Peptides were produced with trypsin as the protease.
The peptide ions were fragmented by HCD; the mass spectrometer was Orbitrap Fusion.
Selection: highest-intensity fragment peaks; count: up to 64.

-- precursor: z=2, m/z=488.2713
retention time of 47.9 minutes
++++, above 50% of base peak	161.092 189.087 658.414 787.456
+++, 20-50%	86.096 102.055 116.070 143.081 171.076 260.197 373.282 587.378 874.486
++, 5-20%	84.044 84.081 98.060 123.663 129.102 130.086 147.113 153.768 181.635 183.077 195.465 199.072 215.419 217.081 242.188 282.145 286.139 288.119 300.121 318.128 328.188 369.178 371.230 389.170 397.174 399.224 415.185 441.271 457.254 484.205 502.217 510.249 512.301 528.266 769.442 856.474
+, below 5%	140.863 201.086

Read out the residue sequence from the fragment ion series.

The precursor ion (m/z 488.2713, charge 2+) has a neutral mass of 974.528 Da.

y series, C-terminal residue first, counted from water plus a proton (19.018):
y1 147.113: +128.095 = K
y2 260.197: +113.084 = L/I
y3 373.282: +113.085 = L/I
y5 587.378: +214.096 = a gap consistent with D + V
y6 658.414: +71.036 = A
y7 787.456: +129.042 = E
y8 874.486: +87.030 = S
The last y ion falls 101.05 short of MH+, which corresponds to T

b series, read from the N-terminus, beginning at a proton (1.007):
b2 189.087: +188.080 = a gap consistent with G + M, or S + T
b3 318.128: +129.041 = E
b4 389.170: +71.042 = A

These steps get as far as TSEA<214.096>LLK, leaving the gaps open. Read L as L or I.

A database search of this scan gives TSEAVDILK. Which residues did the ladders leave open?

- VD: calculated 214.095, observed 214.096
Whole peptide: calculated 974.528 Da, measured 974.528.

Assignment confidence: 99%
Assigned peaks:
  161.092 a2
  658.414 y6
  787.456 y7
  189.087 b2
  171.076 b2-H2O
  260.197 y2
  874.486 y8
  587.378 y5
  86.096 Imm-L/I
  373.282 y3
  102.055 Imm-E
  415.185 internal EAVD
  147.113 y1
  300.121 b3-H2O
  399.224 internal AVDI
  217.081 internal SE
  286.139 internal AVD
  129.102 y1-H2O
  84.044 Imm-E-H2O
  288.119 internal SEA
  130.086 y1-NH3
  769.442 y7-H2O
  84.081 Imm-K-NH3
  318.128 b3
  389.170 b4
  328.188 internal VDI
  441.271 internal VDIL
  856.474 y8-H2O
  199.072 internal SE-H2O
  242.188 y2-H2O
  183.077 internal EA-H2O
  201.086 internal EA